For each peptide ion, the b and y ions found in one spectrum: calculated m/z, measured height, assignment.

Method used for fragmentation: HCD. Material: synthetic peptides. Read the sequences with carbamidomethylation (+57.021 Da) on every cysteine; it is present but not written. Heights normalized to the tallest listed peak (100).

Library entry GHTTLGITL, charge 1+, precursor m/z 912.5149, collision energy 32
- 195.088 [100] b2
- 296.135 [70] b3
- 397.183 [54] b4
- 567.289 [86] b6
- 680.373 [53] b7

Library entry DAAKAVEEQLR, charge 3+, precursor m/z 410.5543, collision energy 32
- 175.119 [67] y1
- 187.071 [40] b2
- 258.108 [15] b3
- 288.203 [40] y2
- 386.203 [10] b4
- 416.262 [58] y3
- 457.241 [31] b5
- 486.777 [14] y8 2+
- 522.296 [12] y9 2+
- 528.272 [11] b10 2+
- 545.304 [88] y4
- 556.309 [21] b6
- 674.347 [61] y5
- 685.352 [7] b7
- 773.415 [41] y6
- 844.452 [100] y7

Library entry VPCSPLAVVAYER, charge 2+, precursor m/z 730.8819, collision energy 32
- 175.119 [12] y1
- 197.128 [13] b2
- 304.162 [3] y2
- 357.159 [16] b3
- 444.191 [11] b4
- 467.225 [2] y3
- 509.290 [8] y9 2+
- 538.262 [13] y4
- 552.806 [3] y10 2+
- 637.330 [19] y5
- 654.328 [2] b6
- 681.348 [44] y12 2+
- 725.365 [4] b7
- 736.399 [19] y6
- 807.436 [27] y7
- 920.520 [9] y8
- 923.502 [2] b9
- 1017.573 [100] y9
- 1104.605 [60] y10
- 1264.635 [42] y11
- 1361.688 [3] y12

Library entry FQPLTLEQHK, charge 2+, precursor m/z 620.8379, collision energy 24
- 147.113 [1] y1
- 276.134 [50] b2
- 412.230 [2] y3
- 483.274 [81] y8 2+
- 486.271 [1] b4
- 541.273 [2] y4
- 547.304 [1] y9 2+
- 654.357 [3] y5
- 755.405 [9] y6
- 868.489 [2] y7
- 965.541 [100] y8

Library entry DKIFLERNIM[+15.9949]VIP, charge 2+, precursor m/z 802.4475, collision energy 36
- 116.071 [60] y1
- 229.155 [17] y2
- 244.129 [86] b2
- 357.213 [74] b3
- 504.282 [19] b4
- 508.780 [32] b8 2+
- 565.322 [41] b9 2+
- 617.366 [12] b5
- 638.840 [100] b10 2+
- 688.374 [25] b11 2+
- 902.509 [11] b7
- 987.529 [8] y8
- 1016.552 [28] b8
- 1100.613 [6] y9
- 1129.636 [14] b9
- 1247.682 [6] y10
- 1276.672 [14] b10
- 1375.740 [8] b11

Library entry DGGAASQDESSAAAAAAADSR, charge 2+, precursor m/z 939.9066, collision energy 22
- 175.119 [6] y1
- 262.151 [44] y2
- 301.114 [13] b4
- 372.151 [38] b5
- 377.178 [43] y3
- 448.215 [73] y4
- 519.252 [100] y5
- 590.289 [74] y6
- 661.326 [66] y7
- 732.363 [57] y8
- 754.335 [9] y16 2+
- 789.853 [6] y17 2+
- 803.401 [37] y9
- 1076.413 [4] b12
- 1147.450 [12] b13
- 1218.487 [21] b14
- 1289.524 [24] b15
- 1360.561 [21] b16
- 1431.598 [17] b17
- 1502.635 [8] b18
- 1507.662 [21] y16
- 1617.662 [9] b19

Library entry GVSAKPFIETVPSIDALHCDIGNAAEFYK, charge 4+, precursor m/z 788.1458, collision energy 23
- 147.113 [2] y1
- 157.097 [6] b2
- 244.129 [1] b3
- 310.176 [2] y2
- 315.166 [1] b4
- 443.261 [3] b5
- 457.245 [2] y3
- 465.258 [4] b9 2+
- 515.782 [10] b10 2+
- 564.272 [1] y10 2+
- 565.316 [1] b11 2+
- 586.287 [1] y4
- 644.287 [1] y11 2+
- 657.324 [2] y5
- 674.319 [36] y18 3+
- 687.382 [3] b7
- 707.342 [2] y19 3+
- 712.817 [1] y12 2+
- 728.361 [1] y6
- 769.359 [1] y13 2+
- 770.060 [1] b22 3+
- 800.466 [6] b8
- 804.877 [2] y14 2+
- 842.404 [1] y7
- 862.391 [3] y15 2+
- 899.426 [3] y8
- 918.933 [3] y16 2+
- 929.509 [7] b9
- 962.449 [5] y17 2+
- 969.485 [1] y26 3+
- 998.495 [2] y27 3+
- 1010.975 [100] y18 2+
- 1030.557 [10] b10
- 1060.510 [2] y19 2+
- 1069.533 [1] b20 2+
- 1111.033 [2] y20 2+
- 1127.537 [1] y10
- 1129.625 [8] b11
- 1287.567 [1] y11
- 1424.626 [2] y12